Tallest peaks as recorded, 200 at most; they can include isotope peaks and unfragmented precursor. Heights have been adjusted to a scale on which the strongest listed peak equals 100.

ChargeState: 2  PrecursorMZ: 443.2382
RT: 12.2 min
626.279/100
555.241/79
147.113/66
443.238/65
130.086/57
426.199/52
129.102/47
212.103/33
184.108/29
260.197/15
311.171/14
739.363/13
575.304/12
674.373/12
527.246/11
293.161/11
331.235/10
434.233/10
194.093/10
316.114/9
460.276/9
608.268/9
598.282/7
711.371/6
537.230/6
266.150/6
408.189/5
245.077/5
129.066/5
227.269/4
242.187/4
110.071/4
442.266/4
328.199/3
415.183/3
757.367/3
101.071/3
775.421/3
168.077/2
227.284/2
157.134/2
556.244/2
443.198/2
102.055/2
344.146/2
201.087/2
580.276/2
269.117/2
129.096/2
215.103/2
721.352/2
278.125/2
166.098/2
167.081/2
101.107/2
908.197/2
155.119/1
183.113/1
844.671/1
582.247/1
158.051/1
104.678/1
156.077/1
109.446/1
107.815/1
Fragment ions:
626.279,b6+
555.241,b5+
147.113,y1+
443.238,p++
130.086,y1-NH3+
426.199,b4+
129.102,y1-H2O+
212.103,b2+
184.108,a2+
260.197,y2+
311.171,b3+
739.363,b7+
575.304,y5+
674.373,y6+
527.246,a5+
293.161,b3-H2O+
331.235,y3+
434.233,p-H2O++
194.093,b2-H2O+
316.114,DEA internal
460.276,y4+
608.268,b6-H2O+
598.282,a6+
711.371,a7+
537.230,b5-H2O+
408.189,b4-H2O+
245.077,DE internal
242.187,y2-H2O+
442.266,y4-H2O+
415.183,VDEA internal
101.071,a1+
556.244,b5+ 13C
102.055,imm. E
344.146,VDE internal
201.087,EA internal
215.103,VD internal
721.352,b7-H2O+
101.107,imm. K
155.119,T[-18.0106]V-CO internal
183.113,T[-18.0106]V internal
Putative peptide: QT[-18.0106]VDEALK (fairly confident)
Monoisotopic mass: 884.4603 Da | Matched intensity: 93% | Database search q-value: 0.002

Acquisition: The digesting enzyme was trypsin. Frag. method: HCD.